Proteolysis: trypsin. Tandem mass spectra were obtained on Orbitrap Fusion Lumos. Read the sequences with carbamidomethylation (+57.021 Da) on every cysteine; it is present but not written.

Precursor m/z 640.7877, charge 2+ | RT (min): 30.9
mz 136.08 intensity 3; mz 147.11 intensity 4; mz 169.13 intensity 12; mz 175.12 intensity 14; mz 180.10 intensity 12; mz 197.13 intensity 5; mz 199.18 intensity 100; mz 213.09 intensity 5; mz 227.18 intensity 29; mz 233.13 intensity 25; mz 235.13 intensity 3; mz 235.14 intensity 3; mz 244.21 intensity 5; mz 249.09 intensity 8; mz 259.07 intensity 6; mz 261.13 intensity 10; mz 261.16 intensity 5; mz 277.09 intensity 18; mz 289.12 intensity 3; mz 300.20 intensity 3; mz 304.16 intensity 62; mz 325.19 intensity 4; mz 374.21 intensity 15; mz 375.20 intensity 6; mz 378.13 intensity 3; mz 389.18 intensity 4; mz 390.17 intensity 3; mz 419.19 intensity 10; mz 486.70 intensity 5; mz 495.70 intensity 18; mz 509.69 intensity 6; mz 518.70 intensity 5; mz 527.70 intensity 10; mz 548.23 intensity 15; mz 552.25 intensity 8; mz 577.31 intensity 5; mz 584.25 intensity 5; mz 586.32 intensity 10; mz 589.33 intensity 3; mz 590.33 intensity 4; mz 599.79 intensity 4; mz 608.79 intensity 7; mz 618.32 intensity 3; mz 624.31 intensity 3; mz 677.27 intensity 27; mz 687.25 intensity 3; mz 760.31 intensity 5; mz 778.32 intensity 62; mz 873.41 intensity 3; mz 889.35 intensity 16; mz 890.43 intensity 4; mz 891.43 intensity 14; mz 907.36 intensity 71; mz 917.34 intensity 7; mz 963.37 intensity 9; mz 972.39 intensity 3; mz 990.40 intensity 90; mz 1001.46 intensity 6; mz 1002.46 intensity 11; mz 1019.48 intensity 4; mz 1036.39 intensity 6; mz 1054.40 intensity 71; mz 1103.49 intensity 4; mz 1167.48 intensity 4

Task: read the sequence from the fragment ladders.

The neutral mass of the precursor (m/z 640.7877, 2+) is 1279.561 Da.

Reading from the C-terminal end, the y series starts at water plus a proton (19.018):
y1 175.12: +156.10 = R
y2 304.16: +129.04 = E
y3 419.19: +115.03 = D
y4 548.23: +129.04 = E
y5 677.27: +129.04 = E
y6 778.32: +101.05 = T
y7 907.36: +129.04 = E
y8 1054.40: +147.04 = M(+15.99)
y9 1167.48: +113.08 = L/I
From the final y ion to the whole peptide (MH+): 113.09 = L/I

b series, read from the N-terminus, starting from a proton (1.007):
b2 227.18: +226.17 = maybe L/I + L/I
b3 374.21: +147.03 = M(+15.99)

Peptide match LIM(+15.99)ETEEDER; calc. mass 1279.560 Da. Note that the steps do not separate L from I.

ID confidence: high
Annotated peaks: 175.12 y1; 199.18 a2; 227.18 b2; 233.13 int(IM(+15.99)-CO); 249.09 int(M(+15.99)E-CO); 259.07 int(M(+15.99)E-H2O); 261.13 int(IM(+15.99)); 277.09 int(M(+15.99)E); 304.16 y2; 374.21 b3; 378.13 int(M(+15.99)ET); 390.17 int(IM(+15.99)E); 419.19 y3; 495.70 y8-CH4SO²⁺; 518.70 y8-H2O²⁺; 527.70 y8²⁺; 548.23 y4; 552.25 y9-CH4SO²⁺; 584.25 y9²⁺; 608.79 p-CH4SO²⁺; 677.27 y5; 760.31 y6-H2O; 778.32 y6; 889.35 y7-H2O; 907.36 y7; 990.40 y8-CH4SO; 1036.39 y8-H2O; 1054.40 y8; 1103.49 y9-CH4SO; 1167.48 y9